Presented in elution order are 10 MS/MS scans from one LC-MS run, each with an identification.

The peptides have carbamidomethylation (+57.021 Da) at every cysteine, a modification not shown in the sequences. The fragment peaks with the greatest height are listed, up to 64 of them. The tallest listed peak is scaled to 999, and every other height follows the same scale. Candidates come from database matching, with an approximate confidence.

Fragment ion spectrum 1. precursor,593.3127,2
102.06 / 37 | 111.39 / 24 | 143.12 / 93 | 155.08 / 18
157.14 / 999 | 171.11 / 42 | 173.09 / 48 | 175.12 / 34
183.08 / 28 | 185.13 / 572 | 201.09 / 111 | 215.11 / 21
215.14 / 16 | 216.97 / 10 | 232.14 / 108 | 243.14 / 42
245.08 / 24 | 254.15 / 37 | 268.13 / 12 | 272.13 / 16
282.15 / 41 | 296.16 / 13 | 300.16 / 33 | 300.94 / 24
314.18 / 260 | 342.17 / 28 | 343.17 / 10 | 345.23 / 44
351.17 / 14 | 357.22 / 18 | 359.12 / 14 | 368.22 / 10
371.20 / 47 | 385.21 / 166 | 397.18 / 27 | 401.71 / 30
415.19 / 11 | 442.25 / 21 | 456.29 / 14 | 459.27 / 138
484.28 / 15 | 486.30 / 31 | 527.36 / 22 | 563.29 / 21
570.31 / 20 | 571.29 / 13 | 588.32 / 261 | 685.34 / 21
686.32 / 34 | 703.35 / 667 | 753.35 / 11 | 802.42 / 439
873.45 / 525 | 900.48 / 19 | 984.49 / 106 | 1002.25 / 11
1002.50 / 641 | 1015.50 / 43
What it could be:
1. AVDDEEPLAVK (0.90)
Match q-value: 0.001
Peaks accounted for:
143.12	a2+
1015.50	y9+
171.11	b2+
527.36	y5+
900.48	y8+
268.13	b3-H2O+

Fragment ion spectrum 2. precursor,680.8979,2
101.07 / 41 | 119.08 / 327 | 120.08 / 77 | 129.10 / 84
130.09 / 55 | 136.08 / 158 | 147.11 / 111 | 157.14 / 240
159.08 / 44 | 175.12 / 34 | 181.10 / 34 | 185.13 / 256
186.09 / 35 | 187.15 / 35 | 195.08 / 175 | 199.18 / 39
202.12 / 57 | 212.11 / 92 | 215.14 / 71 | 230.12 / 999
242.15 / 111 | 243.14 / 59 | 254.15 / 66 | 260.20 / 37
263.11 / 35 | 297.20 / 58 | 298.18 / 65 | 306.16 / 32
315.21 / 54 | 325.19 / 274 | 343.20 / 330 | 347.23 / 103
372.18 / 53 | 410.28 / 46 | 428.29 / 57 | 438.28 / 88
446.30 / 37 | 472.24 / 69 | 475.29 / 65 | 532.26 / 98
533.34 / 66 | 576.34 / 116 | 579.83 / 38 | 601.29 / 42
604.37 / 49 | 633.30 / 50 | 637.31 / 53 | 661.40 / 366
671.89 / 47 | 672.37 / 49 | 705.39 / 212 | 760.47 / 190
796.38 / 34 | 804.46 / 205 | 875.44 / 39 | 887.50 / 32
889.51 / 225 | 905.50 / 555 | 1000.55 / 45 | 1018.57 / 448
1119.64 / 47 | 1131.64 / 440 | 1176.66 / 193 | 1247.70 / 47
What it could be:
1. LAGTITVETSQLK (0.99)
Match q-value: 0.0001
Peaks accounted for:
230.12	internal AGT
905.50	y8+
343.20	b4+
325.19	b4-H2O+
185.13	b2+
157.14	a2+
705.39	y6+
804.46	y7+
1176.66	y11+
576.34	y5+
147.11	y1+
242.15	b3+
212.11	internal AGT-H2O
438.28	b5-H2O+
129.10	y1-H2O+
215.14	internal TI
475.29	y4+
130.09	y1-NH3+
315.21	a4+
671.89	parent-H2O++
1119.64	y10+
1247.70	y12+
159.08	internal GT
101.07	imm Q
579.83	y11-H2O++
260.20	y2+
187.15	internal TI-CO
887.50	y8-H2O+

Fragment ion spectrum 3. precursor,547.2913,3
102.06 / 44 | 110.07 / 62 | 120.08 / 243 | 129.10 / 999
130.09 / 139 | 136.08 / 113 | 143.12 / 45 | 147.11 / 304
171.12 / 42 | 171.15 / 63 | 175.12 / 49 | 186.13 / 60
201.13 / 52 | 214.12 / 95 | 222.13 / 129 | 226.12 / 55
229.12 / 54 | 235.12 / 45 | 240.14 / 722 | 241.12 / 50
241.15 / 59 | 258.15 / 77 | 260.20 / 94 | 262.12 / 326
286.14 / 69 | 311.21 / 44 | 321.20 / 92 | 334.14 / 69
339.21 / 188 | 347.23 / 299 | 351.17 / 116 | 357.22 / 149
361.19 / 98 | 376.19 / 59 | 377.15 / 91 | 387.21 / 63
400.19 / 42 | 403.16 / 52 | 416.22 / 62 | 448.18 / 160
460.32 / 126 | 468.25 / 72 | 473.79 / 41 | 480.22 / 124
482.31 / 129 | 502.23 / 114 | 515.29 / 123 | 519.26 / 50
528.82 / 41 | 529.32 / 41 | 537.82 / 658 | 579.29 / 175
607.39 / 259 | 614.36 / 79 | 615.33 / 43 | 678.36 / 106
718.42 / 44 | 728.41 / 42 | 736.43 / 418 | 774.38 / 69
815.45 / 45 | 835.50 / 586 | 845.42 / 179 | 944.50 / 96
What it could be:
1. EEIPHSVAVVVEGM[Oxidation]K (0.90)
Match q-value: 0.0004
Peaks accounted for:
129.10	y1-H2O+
147.11	y1+
845.42	b8-H2O+
579.29	y5+
130.09	y1-NH3+
480.22	y4+
515.29	y5-CH4SO+
351.17	y3+
678.36	y6+
944.50	b9-H2O+
614.36	y6-CH4SO+
334.14	y3-NH3+
774.38	b7-H2O+
110.07	imm H
416.22	y8-NH3++
102.06	a1+
Probably mixed in: EKVEFISLK, charge 2, m/z 546.83; its peaks: b2+ 258.15, y2+ 260.20, y3+ 347.23, b3+ 357.22, y4+ 460.32, y5+ 607.39, y6+ 736.43, y7+ 835.50

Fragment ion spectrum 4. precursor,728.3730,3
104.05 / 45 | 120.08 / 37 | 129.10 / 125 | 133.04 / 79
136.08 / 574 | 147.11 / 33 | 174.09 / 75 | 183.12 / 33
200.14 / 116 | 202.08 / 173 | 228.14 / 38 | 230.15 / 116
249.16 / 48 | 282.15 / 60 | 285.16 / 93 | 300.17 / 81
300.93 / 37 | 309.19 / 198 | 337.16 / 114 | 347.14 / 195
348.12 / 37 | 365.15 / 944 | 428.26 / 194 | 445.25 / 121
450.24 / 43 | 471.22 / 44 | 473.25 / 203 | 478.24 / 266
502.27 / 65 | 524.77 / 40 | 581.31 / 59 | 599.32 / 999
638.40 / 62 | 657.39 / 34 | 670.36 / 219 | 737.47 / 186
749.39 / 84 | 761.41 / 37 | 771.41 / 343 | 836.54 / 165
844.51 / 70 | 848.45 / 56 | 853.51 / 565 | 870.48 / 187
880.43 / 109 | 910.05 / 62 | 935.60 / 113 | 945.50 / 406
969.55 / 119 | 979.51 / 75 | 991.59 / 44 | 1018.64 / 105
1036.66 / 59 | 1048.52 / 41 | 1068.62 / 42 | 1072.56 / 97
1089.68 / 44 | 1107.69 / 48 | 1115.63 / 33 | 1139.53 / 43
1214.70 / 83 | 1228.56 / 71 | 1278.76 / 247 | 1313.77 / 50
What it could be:
1. SSSKPYVMVCVPSGVTEVEK (0.90)
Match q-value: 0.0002
Peaks accounted for:
136.08	imm Y
945.50	y9+
473.25	y9++
129.10	y1-H2O+
880.43	b8+
749.39	b7+
133.04	imm C(cam)
979.51	b9+
848.45	y8+
104.05	imm M
1139.53	b10+
761.41	y7+
147.11	y1+

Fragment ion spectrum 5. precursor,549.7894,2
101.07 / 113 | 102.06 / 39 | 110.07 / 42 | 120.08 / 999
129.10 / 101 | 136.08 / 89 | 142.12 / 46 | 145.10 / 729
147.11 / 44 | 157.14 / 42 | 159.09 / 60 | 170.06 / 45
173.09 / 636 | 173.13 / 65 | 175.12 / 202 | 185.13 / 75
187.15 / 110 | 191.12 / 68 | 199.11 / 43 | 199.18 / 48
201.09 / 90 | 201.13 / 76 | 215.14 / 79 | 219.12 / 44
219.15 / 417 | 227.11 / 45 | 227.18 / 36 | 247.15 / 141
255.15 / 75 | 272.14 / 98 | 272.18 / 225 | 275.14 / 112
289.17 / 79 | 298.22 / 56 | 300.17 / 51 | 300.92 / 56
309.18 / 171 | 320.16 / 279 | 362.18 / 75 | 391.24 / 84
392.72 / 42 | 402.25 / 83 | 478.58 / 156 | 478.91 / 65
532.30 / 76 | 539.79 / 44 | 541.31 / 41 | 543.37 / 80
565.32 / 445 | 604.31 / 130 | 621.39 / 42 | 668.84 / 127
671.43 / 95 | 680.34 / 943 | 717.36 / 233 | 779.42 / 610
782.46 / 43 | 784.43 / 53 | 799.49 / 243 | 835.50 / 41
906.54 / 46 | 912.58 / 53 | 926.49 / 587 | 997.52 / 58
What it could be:
1. TAFVDYLNR (0.99)
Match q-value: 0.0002
Peaks accounted for:
120.08	imm F
680.34	y5+
145.10	a2+
173.09	b2+
779.42	y6+
926.49	y7+
565.32	y4+
219.15	internal FV-CO
320.16	b3+
175.12	y1+
247.15	internal FV
272.14	y2-NH3+
136.08	imm Y
402.25	y3+
289.17	y2+
362.18	internal FVD
191.12	internal AF-CO
997.52	y8+
219.12	internal AF
Probably mixed in: WIQQAILAR, charge 2, m/z 549.83; its peaks: b2+ 300.17, y5+ 543.37, y6+ 671.43, y7+ 799.49, y8+ 912.58

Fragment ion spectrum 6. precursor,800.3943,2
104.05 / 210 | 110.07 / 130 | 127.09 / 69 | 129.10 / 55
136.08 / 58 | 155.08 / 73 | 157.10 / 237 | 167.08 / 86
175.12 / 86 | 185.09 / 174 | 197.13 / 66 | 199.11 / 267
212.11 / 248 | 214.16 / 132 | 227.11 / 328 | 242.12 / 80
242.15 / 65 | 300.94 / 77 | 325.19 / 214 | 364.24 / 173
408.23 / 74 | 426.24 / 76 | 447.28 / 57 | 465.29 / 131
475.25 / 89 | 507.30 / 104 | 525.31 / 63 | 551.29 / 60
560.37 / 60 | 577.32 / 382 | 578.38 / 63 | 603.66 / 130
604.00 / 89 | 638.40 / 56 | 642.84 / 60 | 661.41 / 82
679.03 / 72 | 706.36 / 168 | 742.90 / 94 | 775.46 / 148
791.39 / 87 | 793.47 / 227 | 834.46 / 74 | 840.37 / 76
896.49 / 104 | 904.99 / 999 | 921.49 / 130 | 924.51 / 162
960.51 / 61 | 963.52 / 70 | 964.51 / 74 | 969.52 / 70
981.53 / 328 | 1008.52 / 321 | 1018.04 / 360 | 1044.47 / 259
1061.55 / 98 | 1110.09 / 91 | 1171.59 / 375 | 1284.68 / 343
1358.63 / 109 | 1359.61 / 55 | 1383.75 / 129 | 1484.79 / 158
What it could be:
1. QINSLGFSYDWNR (0.90)
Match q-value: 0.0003
Peaks accounted for:
1044.47	y8+
214.16	a2+
1358.63	y11+
475.25	y3+
791.39	parent-H2O++
175.12	y1+
840.37	y6+
242.15	b2+
136.08	imm Y
Probably mixed in: ILHTLTNMGPSPEPNLTVLYSSKEPTGFR, charge 4, m/z 800.68; its peaks: b3+ 364.24, b4+ 465.29, y5+ 577.32, b5+ 578.38, y6+ 706.36, b7+ 793.47, y7+ 834.46, y8+ 921.49, b8+ 924.51, b9+ 981.53, y9+ 1008.52, y10+ 1171.59, y11+ 1284.68, y12+ 1383.75, y13+ 1484.79

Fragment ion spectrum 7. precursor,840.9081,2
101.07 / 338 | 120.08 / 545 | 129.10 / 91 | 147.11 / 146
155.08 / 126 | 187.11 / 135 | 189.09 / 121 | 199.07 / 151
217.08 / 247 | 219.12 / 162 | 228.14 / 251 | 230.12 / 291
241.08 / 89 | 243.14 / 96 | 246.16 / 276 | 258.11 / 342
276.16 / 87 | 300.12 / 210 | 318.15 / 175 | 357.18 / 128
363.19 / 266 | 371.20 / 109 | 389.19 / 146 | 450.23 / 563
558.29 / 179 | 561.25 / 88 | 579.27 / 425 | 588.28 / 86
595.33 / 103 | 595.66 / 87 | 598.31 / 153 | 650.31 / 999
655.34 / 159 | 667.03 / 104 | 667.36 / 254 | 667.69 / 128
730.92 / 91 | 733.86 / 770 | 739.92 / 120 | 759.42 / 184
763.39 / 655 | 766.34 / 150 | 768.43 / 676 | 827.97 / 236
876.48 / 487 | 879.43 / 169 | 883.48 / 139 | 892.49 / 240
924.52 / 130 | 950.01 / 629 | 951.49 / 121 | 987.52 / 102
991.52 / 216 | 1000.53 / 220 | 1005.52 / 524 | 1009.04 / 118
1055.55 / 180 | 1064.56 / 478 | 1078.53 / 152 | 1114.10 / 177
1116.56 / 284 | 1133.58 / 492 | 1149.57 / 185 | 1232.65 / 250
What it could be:
1. DVPGYAQAIEEFDAR (0.90)
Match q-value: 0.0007
Peaks accounted for:
733.86	y13++
120.08	imm F
101.07	imm Q
246.16	y2+
1149.57	y10+
879.43	y7+
1078.53	y9+
766.34	y6+
187.11	a2+

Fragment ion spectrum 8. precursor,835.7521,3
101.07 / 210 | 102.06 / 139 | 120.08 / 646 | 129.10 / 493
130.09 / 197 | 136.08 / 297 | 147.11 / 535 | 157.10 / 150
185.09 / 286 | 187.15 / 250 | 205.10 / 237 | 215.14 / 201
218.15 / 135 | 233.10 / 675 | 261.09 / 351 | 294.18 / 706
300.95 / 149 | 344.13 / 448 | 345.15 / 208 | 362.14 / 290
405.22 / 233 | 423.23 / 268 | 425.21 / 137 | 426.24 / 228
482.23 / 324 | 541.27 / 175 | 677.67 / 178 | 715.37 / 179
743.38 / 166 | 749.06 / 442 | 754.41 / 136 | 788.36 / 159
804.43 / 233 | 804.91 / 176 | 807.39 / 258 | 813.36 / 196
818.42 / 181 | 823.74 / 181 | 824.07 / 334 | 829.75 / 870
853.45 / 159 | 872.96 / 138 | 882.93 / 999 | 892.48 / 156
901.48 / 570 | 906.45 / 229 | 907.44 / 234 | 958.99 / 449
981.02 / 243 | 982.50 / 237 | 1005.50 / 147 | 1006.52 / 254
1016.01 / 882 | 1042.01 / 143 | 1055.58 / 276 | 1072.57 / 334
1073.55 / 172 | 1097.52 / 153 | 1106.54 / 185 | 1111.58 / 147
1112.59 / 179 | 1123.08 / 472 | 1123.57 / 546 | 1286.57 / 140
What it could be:
1. EMTLNDGHTFVRPDQILDEFK (0.99)
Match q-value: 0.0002
Peaks accounted for:
1016.01	y17++
829.75	parent-H2O+++
294.18	y2+
233.10	a2+
120.08	imm F
901.48	y15++
147.11	y1+
129.10	y1-H2O+
1123.08	y19++
958.99	y16++
344.13	b3-H2O+
749.06	y19+++
261.09	b2+
1072.57	y18++
362.14	b3+
423.23	y3+
807.39	b14++
187.15	internal TL-CO
804.43	y13++
405.22	y3-H2O+
101.07	imm Q
215.14	internal TL
130.09	y1-NH3+
1106.54	b19++
715.37	y18+++
892.48	y7+
1097.52	b19-H2O++
1042.01	b18++
102.06	a1+
872.96	y14++

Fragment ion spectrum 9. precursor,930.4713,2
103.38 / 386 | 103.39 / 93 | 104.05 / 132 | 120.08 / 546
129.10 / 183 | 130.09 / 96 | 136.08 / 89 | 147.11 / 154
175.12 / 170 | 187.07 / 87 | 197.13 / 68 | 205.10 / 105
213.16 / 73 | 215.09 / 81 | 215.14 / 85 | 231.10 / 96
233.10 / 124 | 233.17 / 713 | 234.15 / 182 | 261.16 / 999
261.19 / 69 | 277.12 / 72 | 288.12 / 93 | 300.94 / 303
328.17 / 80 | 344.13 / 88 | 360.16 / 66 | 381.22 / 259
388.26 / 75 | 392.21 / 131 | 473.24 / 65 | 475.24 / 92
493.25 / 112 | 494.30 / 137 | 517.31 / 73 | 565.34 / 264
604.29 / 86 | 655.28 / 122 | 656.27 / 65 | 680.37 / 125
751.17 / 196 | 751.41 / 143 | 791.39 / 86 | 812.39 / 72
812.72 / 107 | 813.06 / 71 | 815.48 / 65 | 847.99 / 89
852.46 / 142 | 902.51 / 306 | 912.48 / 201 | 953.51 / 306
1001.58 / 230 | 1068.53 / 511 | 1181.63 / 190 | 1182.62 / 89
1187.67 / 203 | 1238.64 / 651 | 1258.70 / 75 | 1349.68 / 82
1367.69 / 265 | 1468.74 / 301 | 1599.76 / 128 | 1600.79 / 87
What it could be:
1. FLMTEGLDTTADALFSK (0.99)
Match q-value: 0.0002
Peaks accounted for:
261.16	b2+
233.17	a2+
1238.64	y12+
120.08	imm F
1068.53	y10+
953.51	y9+
1468.74	y14+
1367.69	y13+
565.34	y5+
381.22	y3+
1181.63	y11+
129.10	y1-H2O+
234.15	y2+
147.11	y1+
751.41	y7+
852.46	y8+
494.30	y4+
104.05	imm M
392.21	b3+
680.37	y6+
233.10	internal MT
493.25	b4+
205.10	internal MT-CO
130.09	y1-NH3+
231.10	internal TE
288.12	internal TEG
475.24	b4-H2O+
187.07	internal EG
791.39	y15-H2O++
604.29	b5-H2O+
1349.68	y13-H2O+
215.09	internal MT-H2O

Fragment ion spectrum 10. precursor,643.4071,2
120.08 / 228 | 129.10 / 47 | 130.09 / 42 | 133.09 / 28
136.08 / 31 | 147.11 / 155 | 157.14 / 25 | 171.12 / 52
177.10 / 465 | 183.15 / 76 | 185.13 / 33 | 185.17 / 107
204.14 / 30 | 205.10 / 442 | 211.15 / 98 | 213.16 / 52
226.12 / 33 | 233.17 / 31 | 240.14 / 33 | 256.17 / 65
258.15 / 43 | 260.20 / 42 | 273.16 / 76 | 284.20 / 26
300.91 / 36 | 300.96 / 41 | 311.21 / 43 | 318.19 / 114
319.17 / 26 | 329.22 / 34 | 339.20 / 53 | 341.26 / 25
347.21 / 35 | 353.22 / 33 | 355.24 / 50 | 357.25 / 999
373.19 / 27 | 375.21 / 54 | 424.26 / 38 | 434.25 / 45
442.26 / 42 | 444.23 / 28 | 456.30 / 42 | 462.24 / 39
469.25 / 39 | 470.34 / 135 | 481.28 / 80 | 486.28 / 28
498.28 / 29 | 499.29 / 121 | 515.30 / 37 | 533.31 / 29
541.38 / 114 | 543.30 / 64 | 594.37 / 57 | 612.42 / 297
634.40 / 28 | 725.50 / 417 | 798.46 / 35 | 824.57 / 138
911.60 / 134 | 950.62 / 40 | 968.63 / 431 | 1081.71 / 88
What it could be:
1. GFLGSVIAAIPIK (0.99)
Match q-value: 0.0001
Peaks accounted for:
357.25	y3+
177.10	a2+
205.10	b2+
968.63	y10+
725.50	y7+
612.42	y6+
120.08	imm F
147.11	y1+
824.57	y8+
470.34	y4+
911.60	y9+
541.38	y5+
318.19	b3+
185.17	internal VI-CO
211.15	internal IP
1081.71	y11+
183.15	internal IP-CO
256.17	internal IAA
543.30	b6-H2O+
375.21	b4+
171.12	internal LG
213.16	internal VI
355.24	internal VIAA
129.10	y1-H2O+
434.25	a5+
258.15	internal LGS
260.20	y2+
130.09	y1-NH3+
950.62	y10-H2O+
462.24	b5+
347.21	a4+
798.46	b9-H2O+
353.22	internal AAIP
185.13	internal IA
240.14	internal LGS-H2O
444.23	b5-H2O+
634.40	parent-H2O++
284.20	internal VIA
157.14	internal IA-CO

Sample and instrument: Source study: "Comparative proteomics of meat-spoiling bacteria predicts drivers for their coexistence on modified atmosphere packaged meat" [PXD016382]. Digestion of the proteins employed trypsin. These are HCD spectra acquired on Q Exactive HF-X.